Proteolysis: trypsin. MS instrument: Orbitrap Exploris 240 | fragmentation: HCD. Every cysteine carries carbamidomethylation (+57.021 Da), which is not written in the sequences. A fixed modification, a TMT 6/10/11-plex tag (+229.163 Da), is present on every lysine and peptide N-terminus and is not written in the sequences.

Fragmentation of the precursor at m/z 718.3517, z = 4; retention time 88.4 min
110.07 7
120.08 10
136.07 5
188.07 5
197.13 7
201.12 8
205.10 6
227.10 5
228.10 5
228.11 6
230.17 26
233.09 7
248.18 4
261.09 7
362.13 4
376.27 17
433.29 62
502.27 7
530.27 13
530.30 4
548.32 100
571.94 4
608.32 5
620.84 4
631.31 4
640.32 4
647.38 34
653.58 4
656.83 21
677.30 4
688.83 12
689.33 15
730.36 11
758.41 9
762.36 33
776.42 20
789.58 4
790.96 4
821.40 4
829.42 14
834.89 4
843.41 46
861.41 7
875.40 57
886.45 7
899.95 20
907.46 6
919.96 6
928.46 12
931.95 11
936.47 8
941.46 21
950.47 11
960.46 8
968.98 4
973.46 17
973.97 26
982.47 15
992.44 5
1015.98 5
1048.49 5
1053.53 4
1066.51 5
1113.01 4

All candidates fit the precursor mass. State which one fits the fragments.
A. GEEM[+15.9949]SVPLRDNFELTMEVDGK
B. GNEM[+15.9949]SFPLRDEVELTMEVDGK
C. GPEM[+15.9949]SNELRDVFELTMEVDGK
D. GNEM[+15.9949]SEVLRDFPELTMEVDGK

D; GNEM[+15.9949]SEVLRDFPELTMEVDGK. How many b and y ions does each candidate match? 9 for A, 11 for B, 10 for C and 15 for D.

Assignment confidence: confident, 99%
Assignments: 376.27 [y1], 433.29 [y2], 548.32 [y3], 647.38 [y4], 776.42 [y5], 907.46 [y6], 530.27 [b3], 677.30 [b4], 992.44 [b7], 631.31 [b9^2+], 688.83 [b10^2+], 762.36 [b11^2+], 875.40 [b13^2+], 931.95 [b14^2+], 982.47 [b15^2+], 530.30 [y3-18], 758.41 [y5-18], 973.46 [b15-18^2+], 502.27 [a3], 205.10 [int(TM-28)], 227.10 [int(PE)], 233.09 [int(TM)], 261.09 [int(ME)], 362.13 [int(TME)], 120.08 [immonium F], 230.17 [intact tag], 689.33 [b10^2+ isotope], 973.97 [b15-18^2+ isotope]